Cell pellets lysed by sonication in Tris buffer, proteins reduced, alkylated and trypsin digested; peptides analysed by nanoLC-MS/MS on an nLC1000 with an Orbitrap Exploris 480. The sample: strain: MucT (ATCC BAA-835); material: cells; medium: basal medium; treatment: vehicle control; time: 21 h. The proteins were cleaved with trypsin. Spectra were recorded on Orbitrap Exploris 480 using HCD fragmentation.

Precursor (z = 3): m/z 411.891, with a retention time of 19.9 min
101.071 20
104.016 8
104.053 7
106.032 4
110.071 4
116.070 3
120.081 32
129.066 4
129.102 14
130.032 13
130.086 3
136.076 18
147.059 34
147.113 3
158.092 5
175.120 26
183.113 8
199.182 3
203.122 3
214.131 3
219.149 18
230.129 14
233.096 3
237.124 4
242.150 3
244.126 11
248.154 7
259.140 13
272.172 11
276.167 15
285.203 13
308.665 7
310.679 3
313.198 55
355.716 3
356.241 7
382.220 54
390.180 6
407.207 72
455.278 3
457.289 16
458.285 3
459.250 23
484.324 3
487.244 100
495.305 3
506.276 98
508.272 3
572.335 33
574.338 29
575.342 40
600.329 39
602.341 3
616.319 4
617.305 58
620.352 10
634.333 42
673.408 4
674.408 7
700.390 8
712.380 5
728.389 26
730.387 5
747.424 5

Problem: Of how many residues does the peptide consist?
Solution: It has 10 residues.

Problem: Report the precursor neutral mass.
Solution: Using (m/z − 1.00728) × 3, the mass is 1232.651 Da.

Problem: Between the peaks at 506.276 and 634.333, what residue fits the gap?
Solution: The observed gap, 128.057, agrees with the residue mass of glutamine (Q), 128.059.

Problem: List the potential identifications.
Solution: RGVC[Propionamide]LQVMTR
Match probability: 90%

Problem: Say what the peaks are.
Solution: 487.24 = b4+, 506.28 = y4+, 407.21 = y3+, 617.31 = y5-NH3+, 313.20 = b3+, 634.33 = y5+, 600.33 = b5+, 572.34 = a5+, 728.39 = b6+, 175.12 = y1+, 459.25 = a4+, 101.07 = imm Q, 276.17 = y2+, 259.14 = y2-NH3+, 285.20 = a3+, 244.13 = b4++, 700.39 = a6+, 104.05 = imm M, 308.67 = y5-H2O++, 390.18 = y3-NH3+, 730.39 = y6-NH3+, 747.42 = y6+, 158.09 = y1-NH3+, 616.32 = y5-H2O+, 233.10 = internal-MT, 214.13 = b2+, 242.15 = internal-LQ

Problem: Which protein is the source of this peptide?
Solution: Small ribosomal subunit protein uS12 (rpsL, B2UMU4), residues 31 to 40.

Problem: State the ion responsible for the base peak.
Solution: You are looking at b4+ at m/z 487.244, which corresponds to the first 4 residues (RGVC), charge 1+.